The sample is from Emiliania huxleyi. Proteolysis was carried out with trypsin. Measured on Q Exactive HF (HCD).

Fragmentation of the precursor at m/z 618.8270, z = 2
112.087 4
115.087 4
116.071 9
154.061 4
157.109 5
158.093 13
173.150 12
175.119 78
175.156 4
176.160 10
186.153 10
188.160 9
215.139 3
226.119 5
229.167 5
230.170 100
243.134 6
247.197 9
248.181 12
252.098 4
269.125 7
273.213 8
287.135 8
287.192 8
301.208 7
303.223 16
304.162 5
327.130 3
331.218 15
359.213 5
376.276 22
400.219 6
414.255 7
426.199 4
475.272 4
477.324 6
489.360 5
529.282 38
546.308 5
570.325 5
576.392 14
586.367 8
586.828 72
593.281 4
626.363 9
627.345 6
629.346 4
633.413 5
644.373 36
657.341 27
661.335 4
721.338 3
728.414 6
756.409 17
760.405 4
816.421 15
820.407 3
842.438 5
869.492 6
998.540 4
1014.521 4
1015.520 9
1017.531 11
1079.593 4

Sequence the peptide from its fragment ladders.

In neutral form, the 2+ precursor at m/z 618.8270 has a mass of 1235.639 Da.

We read the y series from the C-terminus, starting from water plus a proton (19.018):
y1 175.119: +156.101 = R
y2 304.162: +129.043 = E
y 644.373: +340.211 = an open gap
Delta mass, final y ion to intact peptide (MH+): 592.27 = an open gap

The b series goes from the N-terminus, and its starting value is a proton (1.007):
b1 331.218: +330.211 = T with the terminal +229.16
b3 593.281: +262.063 = perhaps D + M(+15.99), or M + M (order unknown)
b4 721.338: +128.057 = Q
b5 820.407: +99.069 = V
How far from the last b ion to MH+ minus water? 398.23 = an open gap

Between the cleavages of b 820.407 and y 304.162, by the precursor mass: 113.08 = L/I

Combined: [+229.1629]-T[262.063 Da]QVLER. These steps give only the mass of each gap. L = Leu or Ile.

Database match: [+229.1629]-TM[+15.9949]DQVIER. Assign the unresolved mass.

Gap 262.063 -> M[+15.9949]D (262.062)
The whole peptide comes to 1235.638 Da, against 1235.639 measured.

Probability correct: 99%
Matched peaks: 112.087 Imm-R-17, 157.109 y1-18, 158.093 y1-17, 175.119 y1, 230.170 whole tag, 287.135 y2-17, 303.223 a1, 304.162 y2, 331.218 b1, 400.219 y3-17, 414.255 b2-64, 529.282 b3-64, 586.828 parent-64^2+, 593.281 b3, 626.363 y5-18, 627.345 y5-17, 644.373 y5, 657.341 b4-64, 721.338 b4, 756.409 b5-64, 820.407 b5, 842.438 y7-64, 869.492 b6-64, 998.540 b7-64